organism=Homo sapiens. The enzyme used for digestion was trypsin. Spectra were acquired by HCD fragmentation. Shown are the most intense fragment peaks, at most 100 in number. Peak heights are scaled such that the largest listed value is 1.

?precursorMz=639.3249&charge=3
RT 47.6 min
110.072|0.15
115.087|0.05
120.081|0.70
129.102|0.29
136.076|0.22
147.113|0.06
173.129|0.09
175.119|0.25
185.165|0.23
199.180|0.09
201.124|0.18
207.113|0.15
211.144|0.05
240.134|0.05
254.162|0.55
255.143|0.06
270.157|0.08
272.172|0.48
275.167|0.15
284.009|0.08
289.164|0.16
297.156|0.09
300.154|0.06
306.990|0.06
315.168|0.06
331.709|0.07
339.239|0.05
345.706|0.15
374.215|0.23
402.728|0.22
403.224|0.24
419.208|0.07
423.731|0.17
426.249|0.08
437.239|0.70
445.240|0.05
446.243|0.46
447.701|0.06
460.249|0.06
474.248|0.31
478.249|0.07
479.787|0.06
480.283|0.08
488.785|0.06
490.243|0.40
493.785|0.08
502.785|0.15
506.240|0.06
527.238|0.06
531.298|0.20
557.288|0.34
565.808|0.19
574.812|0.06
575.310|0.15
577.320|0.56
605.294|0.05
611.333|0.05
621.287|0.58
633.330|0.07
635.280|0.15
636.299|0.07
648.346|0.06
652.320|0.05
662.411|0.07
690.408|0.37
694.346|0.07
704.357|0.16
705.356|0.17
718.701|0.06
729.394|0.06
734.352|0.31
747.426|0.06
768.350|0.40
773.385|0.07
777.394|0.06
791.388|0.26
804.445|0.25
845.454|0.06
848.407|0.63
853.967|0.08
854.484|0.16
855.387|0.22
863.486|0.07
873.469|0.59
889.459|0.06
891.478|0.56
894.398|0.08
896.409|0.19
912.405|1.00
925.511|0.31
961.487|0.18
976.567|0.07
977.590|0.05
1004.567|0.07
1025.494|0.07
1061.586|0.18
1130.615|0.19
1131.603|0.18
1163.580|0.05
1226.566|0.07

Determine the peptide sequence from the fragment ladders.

The 3+ precursor ion, m/z 639.3249, has neutral mass 1914.953 Da.

y series | from C-terminus | start H2O + H+ (19.018):
y1 175.119: +156.101 = R
y2 272.172: +97.053 = P
y3 419.208: +147.036 = M(+15.99)
y4 490.243: +71.035 = A
y5 621.287: +131.044 = M
y6 768.350: +147.063 = F
y7 855.387: +87.037 = S
y8 912.405: +57.018 = G
y9 1025.494: +113.089 = L/I
y? 1226.566: +201.072 = tentatively N + S, order unknown
Interval from the last y ion to the full peptide (MH+): 689.39 = residues not identified by this step

The b-ion series, read from the N-terminus, with a start of 1.007 (one proton):
b2 254.162: +253.155 = tentatively P + R, order unknown
b4 478.249: +224.087 = tentatively H + S, order unknown
b5 577.320: +99.071 = V
b6 690.408: +113.088 = L/I
b7 747.426: +57.018 = G
b8 804.445: +57.019 = G
b9 891.478: +87.033 = S
b10 1004.567: +113.089 = L/I
b11 1061.586: +57.019 = G

Result: [253.155][224.087]VLGGSLGSFMAM[Oxidation]PR, incomplete where a mass is shown. L stands for leucine or isoleucine, which have the same mass.

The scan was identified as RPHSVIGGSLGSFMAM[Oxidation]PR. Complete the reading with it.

Gap 253.155 -> RP (253.154)
Gap 224.087 -> HS (224.091)
Total: 1914.956 Da calculated, 1914.953 Da from the precursor.

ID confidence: high
Other possibilities: RPHSVIGGSLGSFM[Oxidation]AMPR, very low
Explained peaks (first sequence): y1 at 175.119; y2 at 272.172; y3 at 419.208; y4 at 490.243; y5 at 621.287; y6 at 768.350; y7 at 855.387; y8 at 912.405; y9 at 1025.494; y12 at 1226.566; b2 at 254.162; b4 at 478.249; b5 at 577.320; b5++ at 289.164; b6 at 690.408; b6++ at 345.706; b7 at 747.426; b7++ at 374.215; b8 at 804.445; b8++ at 402.728; b9 at 891.478; b9++ at 446.243; b10 at 1004.567; b10++ at 502.785; b11 at 1061.586; b11++ at 531.298; b12++ at 574.812; b13++ at 648.346; y2-NH3 at 255.143; y4-CH4SO at 426.249; y5-CH4SO at 557.288; y6-CH4SO at 704.357; y7-CH4SO at 791.388; y8-CH4SO at 848.407; y8-H2O at 894.398; y8-H2O++ at 447.701; y9-CH4SO at 961.487; b9-H2O at 873.469; b9-H2O++ at 437.239; b10-H2O++ at 493.785; b12-H2O at 1130.615; b12-NH3 at 1131.603; b12-H2O++ at 565.808; b14-NH3++ at 705.356; a6 at 662.411; a9 at 863.486; a10 at 976.567; p-H2O+++ at 633.330; int(SL-CO) at 173.129; int(SL) at 201.124; int(IGGS) at 315.168; imm. H at 110.072; imm. F at 120.081